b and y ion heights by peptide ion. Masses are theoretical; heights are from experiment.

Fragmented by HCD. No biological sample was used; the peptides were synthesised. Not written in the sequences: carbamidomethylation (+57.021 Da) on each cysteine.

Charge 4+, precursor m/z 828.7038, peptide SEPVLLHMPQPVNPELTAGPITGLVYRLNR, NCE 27
175.119 4 y1
217.082 12 b2
413.203 3 b4
526.287 2 b5
566.795 7 b10^2
615.321 9 b11^2
624.023 35 y17^3
639.371 4 b6
651.388 7 y11^2
662.037 11 y18^3
664.855 6 b12^2
679.899 33 y12^2
715.417 23 y13^2
721.877 10 b13^2
727.411 12 y20^3
765.941 45 y14^2
776.430 5 b7
802.448 3 y22^3
822.483 32 y15^2
834.924 3 b15^2
887.005 11 y16^2
891.815 3 y24^3
907.471 13 b8
935.531 100 y17^2
992.552 69 y18^2
1004.523 2 b9
1008.551 2 b28^3
1032.578 14 y28^3
1042.087 5 y19^2
1090.613 11 y20^2
1132.582 26 b10
1203.169 10 y22^2
1328.703 10 b12
1337.218 2 y24^2
1442.746 12 b13

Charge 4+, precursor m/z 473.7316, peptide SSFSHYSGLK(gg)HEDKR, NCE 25
175.071 14 b2
175.119 3 y1
303.214 11 y2
342.675 2 y5^2
449.565 2 y10^3
495.252 20 y11^3
524.262 24 y12^3
546.231 1 b5
547.283 2 y4
548.797 4 y8^2
573.285 100 y13^3
592.313 9 y9^2
602.296 55 y14^3
673.844 14 y10^2
684.342 2 y5
709.294 1 b6
742.374 3 y11^2
785.890 4 y12^2

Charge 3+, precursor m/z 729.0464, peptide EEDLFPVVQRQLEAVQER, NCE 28
175.119 2 y1
259.092 2 b2
374.119 5 b3
487.203 3 b4
564.810 1 y9^2
602.326 2 y5
628.839 3 y10^2
634.272 1 b5
678.373 6 y11^2
727.907 3 y12^2
731.368 2 y6
776.434 100 y13^2
849.968 23 y14^2
906.510 5 y15^2
964.023 11 y16^2

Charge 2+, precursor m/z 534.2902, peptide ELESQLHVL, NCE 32
132.102 15 y1
231.170 13 y2
243.134 42 b2
305.190 2 y5^2
348.706 5 y6^2
368.229 93 y3
372.177 6 b3
469.769 2 y8^2
481.313 48 y4
609.372 21 y5
696.404 100 y6
825.446 73 y7
938.531 4 y8

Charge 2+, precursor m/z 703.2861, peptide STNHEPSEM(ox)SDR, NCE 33
175.119 25 y1
189.087 5 b2
440.189 35 b4
524.213 13 y4
552.225 23 y9^2
569.231 57 b5
609.246 9 y10^2
659.770 6 y11^2
666.284 5 b6
837.341 100 y7
966.383 26 y8
1231.453 5 b11